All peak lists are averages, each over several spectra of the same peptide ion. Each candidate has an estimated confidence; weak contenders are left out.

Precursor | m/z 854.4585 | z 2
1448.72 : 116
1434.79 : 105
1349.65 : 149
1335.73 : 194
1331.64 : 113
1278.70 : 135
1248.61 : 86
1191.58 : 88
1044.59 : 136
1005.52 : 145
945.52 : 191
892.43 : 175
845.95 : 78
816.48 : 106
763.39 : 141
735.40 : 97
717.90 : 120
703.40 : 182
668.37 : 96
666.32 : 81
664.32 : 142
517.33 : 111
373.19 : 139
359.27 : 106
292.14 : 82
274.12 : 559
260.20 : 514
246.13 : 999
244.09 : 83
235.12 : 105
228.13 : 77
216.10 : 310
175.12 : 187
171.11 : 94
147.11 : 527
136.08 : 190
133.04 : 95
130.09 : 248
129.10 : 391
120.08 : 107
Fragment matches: 147.11 [y1 +K] | 260.20 [y2 +L] | 359.27 [y3 +V] | 517.33 [y5 +GT] | 703.40 [y7 +GE] | 816.48 [y8 +I] | 945.52 [y9 +E] | 1044.59 [y10 +V] | 1278.70 [y12 +PH] | 1335.73 [y13 +G] | 668.37 [y13(2+)] | 1434.79 [y14 +V] | 717.90 [y14(2+)] | 274.12 [b2 +C(cam)I] | 373.19 [b3 +V] | 664.32 [b6 +GPH] | 763.39 [b7 +V] | 892.43 [b8 +E] | 1005.52 [b9 +I] | 1191.58 [b11 +GE] | 1248.61 [b12 +G] | 1349.65 [b13 +T] | 1448.72 [b14 +V] | 129.10 [y1-H2O] | 130.09 [y1-NH3] | 1331.64 [b13-H2O] | 666.32 [b13-H2O(2+)] | 133.04 [a1] | 246.13 [a2] | 735.40 [a7] | 845.95 [parent-NH3(2+)] | 171.11 [internal IG] | 235.12 [internal PH] | 244.09 [internal GEG] | 292.14 [internal GPH]
Ranked matches:
- C(cam)IVGPHVEIGEGTVLK (very high, 99%)
Modified residues: carbamidomethylation on C1; Elemental formula: C75H126N20O23S; Monoisotopic mass: 1706.9025 Da; Explained intensity: 89%; Backbone bonds with an ion: 12 of 15; Protein match: Acyl-[acyl-carrier-protein]--UDP-N-acetylglucosamine O-acyltransferase (lpxA, P0A722)

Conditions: The sample under study is from Escherichia coli. The peptide ions were fragmented by HCD.